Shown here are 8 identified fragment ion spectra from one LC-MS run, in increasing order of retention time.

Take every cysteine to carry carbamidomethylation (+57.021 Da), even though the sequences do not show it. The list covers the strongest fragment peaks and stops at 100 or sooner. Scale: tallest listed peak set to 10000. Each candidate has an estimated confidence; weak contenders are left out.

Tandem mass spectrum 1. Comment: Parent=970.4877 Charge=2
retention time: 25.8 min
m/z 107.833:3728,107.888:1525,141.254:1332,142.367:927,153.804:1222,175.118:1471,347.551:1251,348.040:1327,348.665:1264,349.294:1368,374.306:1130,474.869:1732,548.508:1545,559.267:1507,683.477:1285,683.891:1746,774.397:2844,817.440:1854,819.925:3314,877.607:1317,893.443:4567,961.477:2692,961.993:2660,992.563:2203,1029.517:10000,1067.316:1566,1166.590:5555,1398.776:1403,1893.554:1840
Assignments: 175.12 [y1], 817.44 [y7], 1029.52 [y9], 1166.59 [y10], 819.93 [y14^2+], 559.27 [b5], 774.40 [b7], 893.44 [b8-18], 961.48 [prec-18^2+]
Suggested sequence: VSDKESKHPDDEVTVVR
Match probability: 90%
Elemental formula: C81H134N24O31
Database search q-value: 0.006
Neutral mass: 1938.961 Da

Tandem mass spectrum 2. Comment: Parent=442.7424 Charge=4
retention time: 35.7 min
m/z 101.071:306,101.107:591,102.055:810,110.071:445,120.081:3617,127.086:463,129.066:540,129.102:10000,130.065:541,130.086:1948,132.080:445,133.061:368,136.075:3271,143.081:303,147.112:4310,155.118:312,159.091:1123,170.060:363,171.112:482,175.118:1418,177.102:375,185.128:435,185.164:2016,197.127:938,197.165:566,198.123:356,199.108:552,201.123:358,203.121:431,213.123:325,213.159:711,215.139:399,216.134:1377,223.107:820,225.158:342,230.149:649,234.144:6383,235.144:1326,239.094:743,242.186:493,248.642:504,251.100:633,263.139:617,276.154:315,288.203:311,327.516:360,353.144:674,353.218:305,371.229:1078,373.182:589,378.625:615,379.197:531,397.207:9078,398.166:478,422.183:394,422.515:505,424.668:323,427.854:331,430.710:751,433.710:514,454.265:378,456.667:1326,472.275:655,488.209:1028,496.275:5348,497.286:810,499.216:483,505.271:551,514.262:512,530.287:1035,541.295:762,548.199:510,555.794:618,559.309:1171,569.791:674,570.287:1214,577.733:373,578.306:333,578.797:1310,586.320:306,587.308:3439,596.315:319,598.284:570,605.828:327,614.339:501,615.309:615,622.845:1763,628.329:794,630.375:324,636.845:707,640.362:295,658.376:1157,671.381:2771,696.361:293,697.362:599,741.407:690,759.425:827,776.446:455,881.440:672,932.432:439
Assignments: 147.11 [y1], 234.14 [y2], 397.21 [y3], 199.11 [y3^2+], 496.28 [y4], 248.64 [y4^2+], 881.44 [y8], 505.27 [y9^2+], 555.79 [y10^2+], 242.19 [b2], 371.23 [b3], 472.28 [b4], 559.31 [b5], 658.38 [b6], 759.43 [b7], 530.29 [b10^2+], 587.31 [b11^2+], 636.85 [b12^2+], 541.30 [b15^3+], 129.10 [y1-18], 130.09 [y1-17], 216.13 [y2-18], 379.20 [y3-18], 596.32 [y11-18^2+], 225.16 [b2-17], 353.22 [b3-18], 454.27 [b4-18], 640.36 [b6-18], 741.41 [b7-18], 578.31 [b11-18^2+], 578.80 [b11-17^2+], 628.33 [b12-17^2+], 101.11 [a1], 201.12 [internal VT], 223.11 [internal YS-28], 230.15 [internal TK], 235.14 [internal VY-28], 251.10 [internal YS], 263.14 [internal VY], 102.06 [imm. E], 136.08 [imm. Y]
Suggested sequence: KIETSVTKGDNVVYSK
Match probability: 99%
Elemental formula: C77H130N20O27
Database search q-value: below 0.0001
Neutral mass: 1766.940 Da

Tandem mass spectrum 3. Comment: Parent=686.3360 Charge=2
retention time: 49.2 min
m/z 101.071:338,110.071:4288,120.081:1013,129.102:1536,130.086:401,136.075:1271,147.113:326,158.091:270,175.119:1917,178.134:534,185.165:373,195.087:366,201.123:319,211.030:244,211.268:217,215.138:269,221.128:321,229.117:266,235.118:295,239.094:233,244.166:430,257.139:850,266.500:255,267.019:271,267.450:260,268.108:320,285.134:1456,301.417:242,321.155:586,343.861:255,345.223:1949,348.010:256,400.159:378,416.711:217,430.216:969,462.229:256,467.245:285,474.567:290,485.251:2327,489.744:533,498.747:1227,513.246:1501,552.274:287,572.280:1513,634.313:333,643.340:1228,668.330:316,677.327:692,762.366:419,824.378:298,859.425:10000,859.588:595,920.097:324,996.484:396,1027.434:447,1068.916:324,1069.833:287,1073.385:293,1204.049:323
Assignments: 175.12 [y1], 345.22 [y3], 634.31 [y6], 762.37 [y7], 859.43 [y8], 430.22 [y8^2+], 996.48 [y9], 498.75 [y9^2+], 572.28 [y10^2+], 229.12 [b2], 513.25 [b4], 1027.43 [b9], 158.09 [y1-17], 489.74 [y9-18^2+], 201.12 [a2], 485.25 [a4], 677.33 [prec-18^2+], 235.12 [internal HP], 257.14 [internal FH-28], 285.13 [internal FH], 400.16 [internal DFH], 101.07 [imm. Q], 110.07 [imm. H], 120.08 [imm. F]
Suggested sequence: LDFHPQSSDGIR
Match probability: 99%
Elemental formula: C59H90N18O20
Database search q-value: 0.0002
Neutral mass: 1370.657 Da

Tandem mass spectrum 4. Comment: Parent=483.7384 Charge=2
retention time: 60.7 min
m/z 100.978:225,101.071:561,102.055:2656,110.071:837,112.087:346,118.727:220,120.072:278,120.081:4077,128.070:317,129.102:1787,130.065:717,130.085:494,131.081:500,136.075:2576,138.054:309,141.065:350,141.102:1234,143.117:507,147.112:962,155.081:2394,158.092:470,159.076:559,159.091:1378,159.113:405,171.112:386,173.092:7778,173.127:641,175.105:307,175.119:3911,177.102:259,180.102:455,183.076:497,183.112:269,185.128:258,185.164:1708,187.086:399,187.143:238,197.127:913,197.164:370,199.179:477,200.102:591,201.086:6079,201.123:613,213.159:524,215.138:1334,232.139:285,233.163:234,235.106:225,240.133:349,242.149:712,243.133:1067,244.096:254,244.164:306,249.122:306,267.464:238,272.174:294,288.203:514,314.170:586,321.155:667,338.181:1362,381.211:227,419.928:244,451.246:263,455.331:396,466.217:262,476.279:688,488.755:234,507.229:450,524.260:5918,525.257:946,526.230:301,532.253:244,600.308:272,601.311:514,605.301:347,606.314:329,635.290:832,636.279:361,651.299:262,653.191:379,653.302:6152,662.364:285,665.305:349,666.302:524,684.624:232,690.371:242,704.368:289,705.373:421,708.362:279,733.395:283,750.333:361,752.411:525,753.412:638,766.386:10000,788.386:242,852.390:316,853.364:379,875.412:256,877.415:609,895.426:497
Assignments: 175.12 [y1], 338.18 [y2], 524.26 [y3], 653.30 [y4], 766.39 [y5], 895.43 [y6], 201.09 [b2], 314.17 [b3], 158.09 [y1-17], 321.16 [y2-17], 507.23 [y3-17], 635.29 [y4-18], 636.28 [y4-17], 877.42 [y6-18], 183.08 [b2-18], 173.09 [a2], 215.14 [internal EL-28], 243.13 [internal EL], 102.06 [imm. E], 112.09 [imm. R-17], 136.08 [imm. Y], 159.09 [imm. W]
Suggested sequence: AELEWYR
Match probability: 99%
Elemental formula: C45H63N11O13
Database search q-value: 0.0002
Neutral mass: 965.462 Da

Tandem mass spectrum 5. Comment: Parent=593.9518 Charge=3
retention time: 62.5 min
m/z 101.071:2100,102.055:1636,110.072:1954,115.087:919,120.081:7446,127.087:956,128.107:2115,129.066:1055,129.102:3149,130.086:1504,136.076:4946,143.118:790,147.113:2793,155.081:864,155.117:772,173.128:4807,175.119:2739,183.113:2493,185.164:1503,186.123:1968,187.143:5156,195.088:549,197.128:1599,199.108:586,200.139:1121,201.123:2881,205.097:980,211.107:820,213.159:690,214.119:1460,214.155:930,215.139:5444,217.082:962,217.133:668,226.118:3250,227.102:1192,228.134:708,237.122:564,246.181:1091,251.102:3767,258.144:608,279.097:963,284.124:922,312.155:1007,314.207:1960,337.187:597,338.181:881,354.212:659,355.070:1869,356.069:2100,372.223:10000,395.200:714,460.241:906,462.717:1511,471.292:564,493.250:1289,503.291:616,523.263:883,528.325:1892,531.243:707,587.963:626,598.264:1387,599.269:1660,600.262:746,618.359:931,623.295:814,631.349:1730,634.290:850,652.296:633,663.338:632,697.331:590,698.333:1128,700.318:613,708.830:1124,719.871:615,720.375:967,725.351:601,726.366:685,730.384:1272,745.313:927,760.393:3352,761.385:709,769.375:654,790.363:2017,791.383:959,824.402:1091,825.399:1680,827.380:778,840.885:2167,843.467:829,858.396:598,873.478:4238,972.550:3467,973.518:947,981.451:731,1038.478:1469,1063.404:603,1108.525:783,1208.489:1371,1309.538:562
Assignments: 147.11 [y1], 372.22 [y3], 471.29 [y4], 618.36 [y5], 1108.53 [y9], 623.30 [y10^2+], 708.83 [y12^2+], 790.36 [y13^2+], 840.89 [y14^2+], 201.12 [b2], 1309.54 [b11], 129.10 [y1-18], 130.09 [y1-17], 258.14 [y2-17], 354.21 [y3-18], 730.38 [y6-17], 700.32 [y12-17^2+], 183.11 [b2-18], 173.13 [a2], 101.07 [imm. Q], 102.06 [imm. E], 110.07 [imm. H], 120.08 [imm. F], 136.08 [imm. Y]
Suggested sequence: VTYNGHEMTEFVPQK
Match probability: 99%
Elemental formula: C79H118N20O25S
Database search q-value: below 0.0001
Neutral mass: 1778.834 Da
Apparently also in the isolation window: DRTNEEIEAGGLGGGFR/3 at m/z 593.29, with 175.12 [y1], 493.25 [y5], 720.38 [y8], 745.31 [b6], 858.40 [b7]

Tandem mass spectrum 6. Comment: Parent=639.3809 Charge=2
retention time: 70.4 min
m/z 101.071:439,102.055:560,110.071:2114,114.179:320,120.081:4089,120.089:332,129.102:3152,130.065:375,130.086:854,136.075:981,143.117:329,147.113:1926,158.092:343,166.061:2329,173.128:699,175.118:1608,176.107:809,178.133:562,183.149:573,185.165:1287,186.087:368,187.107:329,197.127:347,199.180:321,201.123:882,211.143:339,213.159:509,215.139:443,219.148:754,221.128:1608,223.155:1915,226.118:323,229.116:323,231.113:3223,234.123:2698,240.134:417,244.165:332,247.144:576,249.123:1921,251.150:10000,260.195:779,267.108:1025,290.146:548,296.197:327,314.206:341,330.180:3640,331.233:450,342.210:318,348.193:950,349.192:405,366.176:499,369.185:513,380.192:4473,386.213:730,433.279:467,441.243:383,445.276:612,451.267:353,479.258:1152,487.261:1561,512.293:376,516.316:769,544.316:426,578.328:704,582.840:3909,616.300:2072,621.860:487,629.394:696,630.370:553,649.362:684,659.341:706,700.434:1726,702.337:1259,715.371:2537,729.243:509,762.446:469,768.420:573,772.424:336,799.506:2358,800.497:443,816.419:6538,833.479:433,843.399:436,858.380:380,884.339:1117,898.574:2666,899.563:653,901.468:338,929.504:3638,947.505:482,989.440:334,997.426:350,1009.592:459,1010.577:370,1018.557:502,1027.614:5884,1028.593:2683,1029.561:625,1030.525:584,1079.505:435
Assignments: 147.11 [y1], 260.20 [y2], 331.23 [y3], 445.28 [y4], 516.32 [y5], 629.39 [y6], 700.43 [y7], 799.51 [y8], 898.57 [y9], 1027.61 [y10], 582.84 [y11^2+], 251.15 [b2], 380.19 [b3], 479.26 [b4], 578.33 [b5], 649.36 [b6], 762.45 [b7], 833.48 [b8], 1018.56 [b10], 129.10 [y1-18], 130.09 [y1-17], 314.21 [y3-17], 342.21 [y7-17^2+], 1009.59 [y10-18], 1010.58 [y10-17], 929.50 [b9-18], 223.16 [a2], 451.27 [a4], 630.37 [prec-18^2+], 158.09 [internal AN-28], 186.09 [internal AN], 201.12 [internal EV-28], 229.12 [internal EV], 267.11 [internal HE], 366.18 [internal HEV], 102.06 [imm. E], 110.07 [imm. H]
Suggested sequence: LHEVVALANALK
Match probability: 99%
Elemental formula: C58H100N16O16
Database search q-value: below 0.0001
Neutral mass: 1276.747 Da

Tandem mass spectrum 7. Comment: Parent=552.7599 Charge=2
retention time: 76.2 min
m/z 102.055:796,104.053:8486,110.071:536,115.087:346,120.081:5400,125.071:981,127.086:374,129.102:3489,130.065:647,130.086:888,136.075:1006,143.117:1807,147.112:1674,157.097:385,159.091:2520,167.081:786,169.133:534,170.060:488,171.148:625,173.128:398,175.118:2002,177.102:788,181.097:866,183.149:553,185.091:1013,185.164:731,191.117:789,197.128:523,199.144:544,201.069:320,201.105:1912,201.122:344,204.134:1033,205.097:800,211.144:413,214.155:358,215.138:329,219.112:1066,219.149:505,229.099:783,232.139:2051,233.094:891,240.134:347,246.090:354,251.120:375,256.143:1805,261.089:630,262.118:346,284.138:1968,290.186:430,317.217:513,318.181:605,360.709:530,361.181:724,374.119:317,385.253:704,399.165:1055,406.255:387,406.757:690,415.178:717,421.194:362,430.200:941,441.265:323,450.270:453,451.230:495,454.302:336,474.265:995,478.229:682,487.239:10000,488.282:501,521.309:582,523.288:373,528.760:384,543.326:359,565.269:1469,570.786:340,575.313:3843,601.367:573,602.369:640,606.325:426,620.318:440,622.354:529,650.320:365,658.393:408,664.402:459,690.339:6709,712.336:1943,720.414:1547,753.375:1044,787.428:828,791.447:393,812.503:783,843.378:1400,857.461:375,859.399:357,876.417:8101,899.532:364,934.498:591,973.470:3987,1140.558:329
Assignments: 175.12 [y1], 232.14 [y2], 361.18 [y3], 474.27 [y4], 575.31 [y5], 690.34 [y6], 876.42 [y7], 973.47 [y8], 487.24 [y8^2+], 229.10 [b2], 415.18 [b3], 859.40 [y7-17], 430.20 [y7-17^2+], 478.23 [y8-18^2+], 201.11 [a2], 197.13 [internal TL-18], 215.14 [internal TL], 256.14 [internal PW-28], 284.14 [internal PW], 399.17 [internal PWD], 102.06 [imm. E], 104.05 [imm. M], 159.09 [imm. W]
Suggested sequence: MPWDTLEGR
Match probability: 99%
Elemental formula: C48H73N13O15S
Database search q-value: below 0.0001
Neutral mass: 1103.505 Da
Apparently also in the isolation window: EMMFNFER/2 at m/z 552.24, with 261.09 [b2], 451.23 [y3], 565.27 [y4], 712.34 [y5], 843.38 [y6]

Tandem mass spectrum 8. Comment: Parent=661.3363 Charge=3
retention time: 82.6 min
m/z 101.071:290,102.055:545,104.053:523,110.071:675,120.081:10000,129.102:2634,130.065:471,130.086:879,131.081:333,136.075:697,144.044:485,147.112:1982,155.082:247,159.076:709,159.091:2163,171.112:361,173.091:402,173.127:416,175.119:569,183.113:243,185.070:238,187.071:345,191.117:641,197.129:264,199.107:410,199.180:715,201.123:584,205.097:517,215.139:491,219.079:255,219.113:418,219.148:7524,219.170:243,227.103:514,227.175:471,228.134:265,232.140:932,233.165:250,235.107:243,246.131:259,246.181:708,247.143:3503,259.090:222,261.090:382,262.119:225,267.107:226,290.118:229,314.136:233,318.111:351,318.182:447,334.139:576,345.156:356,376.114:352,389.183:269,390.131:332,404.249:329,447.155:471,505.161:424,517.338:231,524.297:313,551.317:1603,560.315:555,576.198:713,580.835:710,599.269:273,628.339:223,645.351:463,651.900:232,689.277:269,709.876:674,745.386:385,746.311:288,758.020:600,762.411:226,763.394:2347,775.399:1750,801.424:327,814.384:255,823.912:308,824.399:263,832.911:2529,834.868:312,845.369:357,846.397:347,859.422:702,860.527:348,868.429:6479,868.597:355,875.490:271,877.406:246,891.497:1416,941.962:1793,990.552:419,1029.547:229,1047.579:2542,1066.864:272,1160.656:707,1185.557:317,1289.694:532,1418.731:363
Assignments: 147.11 [y1], 246.18 [y2], 404.25 [y4], 551.32 [y5], 763.39 [y7], 891.50 [y8], 990.55 [y9], 1047.58 [y10], 524.30 [y10^2+], 1160.66 [y11], 580.84 [y11^2+], 1289.69 [y12], 645.35 [y12^2+], 709.88 [y13^2+], 775.40 [y14^2+], 832.91 [y15^2+], 868.43 [y16^2+], 941.96 [y17^2+], 247.14 [b2], 318.18 [b3], 129.10 [y1-18], 130.09 [y1-17], 745.39 [y7-18], 823.91 [y15-18^2+], 824.40 [y15-17^2+], 859.42 [y16-18^2+], 219.15 [a2], 131.08 [internal GT-28], 159.08 [internal GT], 171.11 [internal LG], 173.13 [internal TV-28], 183.11 [internal TV-18], 187.07 [internal AD], 191.12 [internal FA-28], 201.12 [internal TV], 205.10 [internal FG], 219.11 [internal FA], 259.09 [internal EE], 261.09 [internal ME], 318.11 [internal ADM], 334.14 [internal FAD], 376.11 [internal DME], 390.13 [internal MEE], 447.16 [internal ADME], 505.16 [internal DMEE], 102.06 [imm. E], 104.05 [imm. M], 120.08 [imm. F]
Suggested sequence: VFADMEELGVKPDFGTVK
Match probability: 99%
Elemental formula: C90H140N20O28S
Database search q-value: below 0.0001
Neutral mass: 1980.987 Da

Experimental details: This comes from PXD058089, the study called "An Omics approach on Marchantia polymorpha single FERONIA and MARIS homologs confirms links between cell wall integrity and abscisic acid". In terms of species, the sample is from Marchantia polymorpha. Sample conditions: run type: fraction series; material: thallus with rhizoids; pooled conditions: Tak-1, Tak-2, Mpfer-1, Mpmri-1; extract: strong cation exchange fractionation; fraction: SCX fraction 8. Proteins were cut into peptides with trypsin. These are HCD spectra acquired on Q Exactive Plus.